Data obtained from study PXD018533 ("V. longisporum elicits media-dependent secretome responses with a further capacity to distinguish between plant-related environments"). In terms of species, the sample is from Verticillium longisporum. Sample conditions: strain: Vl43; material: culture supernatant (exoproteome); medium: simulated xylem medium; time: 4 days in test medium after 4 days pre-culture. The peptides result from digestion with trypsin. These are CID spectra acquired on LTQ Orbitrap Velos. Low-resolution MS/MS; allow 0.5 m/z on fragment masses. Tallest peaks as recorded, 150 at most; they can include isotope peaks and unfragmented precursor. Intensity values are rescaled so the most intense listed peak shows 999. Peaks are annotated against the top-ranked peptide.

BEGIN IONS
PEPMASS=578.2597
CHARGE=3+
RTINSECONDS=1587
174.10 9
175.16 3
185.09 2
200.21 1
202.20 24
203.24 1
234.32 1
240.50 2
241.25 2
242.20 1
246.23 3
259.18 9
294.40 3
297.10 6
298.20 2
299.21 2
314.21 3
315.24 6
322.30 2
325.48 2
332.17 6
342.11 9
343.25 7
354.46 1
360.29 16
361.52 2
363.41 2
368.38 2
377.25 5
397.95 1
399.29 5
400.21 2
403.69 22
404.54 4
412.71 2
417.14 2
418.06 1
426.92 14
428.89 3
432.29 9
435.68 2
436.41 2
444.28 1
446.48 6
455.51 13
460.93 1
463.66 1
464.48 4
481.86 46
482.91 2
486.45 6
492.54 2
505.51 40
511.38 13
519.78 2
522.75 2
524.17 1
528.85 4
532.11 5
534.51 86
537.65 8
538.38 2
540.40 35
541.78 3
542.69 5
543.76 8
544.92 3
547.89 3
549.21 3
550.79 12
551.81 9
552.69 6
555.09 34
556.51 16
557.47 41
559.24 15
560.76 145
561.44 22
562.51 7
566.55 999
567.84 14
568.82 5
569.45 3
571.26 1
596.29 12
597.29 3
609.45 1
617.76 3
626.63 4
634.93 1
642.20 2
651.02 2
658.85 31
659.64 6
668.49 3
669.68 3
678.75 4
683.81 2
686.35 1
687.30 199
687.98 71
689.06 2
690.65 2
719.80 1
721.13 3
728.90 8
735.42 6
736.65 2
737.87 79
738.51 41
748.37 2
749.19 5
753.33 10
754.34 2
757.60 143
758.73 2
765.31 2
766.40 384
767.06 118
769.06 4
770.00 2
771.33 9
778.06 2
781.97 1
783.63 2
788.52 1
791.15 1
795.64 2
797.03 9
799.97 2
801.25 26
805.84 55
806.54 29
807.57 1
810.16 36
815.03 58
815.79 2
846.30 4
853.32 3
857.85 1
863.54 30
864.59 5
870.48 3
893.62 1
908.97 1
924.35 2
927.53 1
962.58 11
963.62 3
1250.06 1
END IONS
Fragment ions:
- y6, 806.54
- y6++, 403.69
- y7, 863.54
- y8++, 481.86
- y11++, 658.85
- y12++, 687.30
- y13++, 737.87
- y14++, 766.40
- y15++, 810.16
- y15+++, 540.40
- b2, 202.20
- y14-H2O++, 757.60
- y15-H2O+++, 534.51
- y6 isotope, 807.57
- y7 isotope, 864.59
Candidate peptides:
1. NSGTGC[Carbamidomethyl]GHVGPINC[Carbamidomethyl]FR, 0.99
Modifications: carbamidomethylation on C6 and carbamidomethylation on C14; Explained intensity: 35%; Cleavages seen: 8 of 15; Precursor neutral mass: 1731.757 Da; Residues whose order the peaks leave open: C6-H8, P11-R16